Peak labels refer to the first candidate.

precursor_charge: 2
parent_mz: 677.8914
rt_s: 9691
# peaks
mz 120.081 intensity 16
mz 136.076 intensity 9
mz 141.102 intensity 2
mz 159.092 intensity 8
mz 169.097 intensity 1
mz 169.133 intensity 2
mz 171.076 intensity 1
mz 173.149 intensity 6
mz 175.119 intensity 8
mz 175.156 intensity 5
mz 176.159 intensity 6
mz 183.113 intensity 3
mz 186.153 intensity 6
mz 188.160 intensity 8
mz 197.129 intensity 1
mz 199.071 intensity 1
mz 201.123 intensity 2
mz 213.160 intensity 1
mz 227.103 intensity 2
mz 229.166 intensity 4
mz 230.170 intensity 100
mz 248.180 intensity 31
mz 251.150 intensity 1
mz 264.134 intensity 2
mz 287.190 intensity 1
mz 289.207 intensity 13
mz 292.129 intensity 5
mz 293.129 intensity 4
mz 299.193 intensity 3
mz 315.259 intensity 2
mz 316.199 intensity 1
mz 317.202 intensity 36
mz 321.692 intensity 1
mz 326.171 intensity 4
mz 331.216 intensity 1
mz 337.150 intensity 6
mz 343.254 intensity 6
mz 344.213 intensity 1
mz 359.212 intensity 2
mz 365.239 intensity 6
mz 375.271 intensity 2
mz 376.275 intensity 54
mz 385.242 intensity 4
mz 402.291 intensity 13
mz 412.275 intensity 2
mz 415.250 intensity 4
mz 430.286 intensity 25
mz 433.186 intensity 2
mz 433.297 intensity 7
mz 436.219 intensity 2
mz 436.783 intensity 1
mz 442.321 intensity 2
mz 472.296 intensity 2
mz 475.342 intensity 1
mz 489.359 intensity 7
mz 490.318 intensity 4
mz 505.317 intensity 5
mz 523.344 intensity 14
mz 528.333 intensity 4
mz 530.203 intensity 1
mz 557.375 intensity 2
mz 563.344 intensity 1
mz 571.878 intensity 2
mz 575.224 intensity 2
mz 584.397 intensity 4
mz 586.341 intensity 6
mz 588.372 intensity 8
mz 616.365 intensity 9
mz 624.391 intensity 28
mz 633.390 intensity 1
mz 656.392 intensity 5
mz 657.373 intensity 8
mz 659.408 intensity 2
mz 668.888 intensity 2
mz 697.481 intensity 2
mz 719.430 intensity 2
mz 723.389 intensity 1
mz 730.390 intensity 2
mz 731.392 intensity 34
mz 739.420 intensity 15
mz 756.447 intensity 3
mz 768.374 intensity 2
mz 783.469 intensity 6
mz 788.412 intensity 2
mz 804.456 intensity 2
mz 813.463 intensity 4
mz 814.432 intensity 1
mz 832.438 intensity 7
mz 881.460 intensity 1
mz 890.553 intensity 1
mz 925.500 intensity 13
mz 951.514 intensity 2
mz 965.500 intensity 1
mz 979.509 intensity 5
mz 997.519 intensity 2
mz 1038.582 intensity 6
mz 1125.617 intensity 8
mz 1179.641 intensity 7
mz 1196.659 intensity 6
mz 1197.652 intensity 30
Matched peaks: y1 at 376.275; y2 at 523.344; y3 at 624.391; y4 at 739.420; y5 at 925.500; y6 at 1038.582; b1 at 317.202; b2 at 430.286; b3 at 616.365; b4 at 731.392; b5 at 832.438; b6 at 979.509; b2-H2O at 412.275; b5-H2O at 814.432; a1 at 289.207; a2 at 402.291; a3 at 588.372; a6 at 951.514; precursor-H2O++ at 668.888; F immonium at 120.081; W immonium at 159.092; whole tag at 230.170
What it could be:
1. [+229.1629]-SLWDTFK[+229.1629] (0.99)
Theoretical neutral mass: 1353.7698 Da | Precursor mass error: -1.2 ppm | Explained intensity: 57% | Cleavages seen: 6 of 6 | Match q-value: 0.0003 | Protein match: Collagen alpha-5(VI) chain (COL6A5, A8TX70) | Residues: 1289-1295 | Protein's organism: Homo sapiens

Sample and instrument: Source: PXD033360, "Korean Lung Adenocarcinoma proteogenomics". The sample was obtained from Homo sapiens. Sample conditions: material: lung tissue; clinical group: never-smoker lung adenocarcinoma without EGFR or ALK alteration; extract: tryptic peptides, high-pH reversed-phase fraction, global proteome; fraction: 21. Proteins were proteolysed with trypsin. MS2 spectra: HCD, acquired on Q Exactive.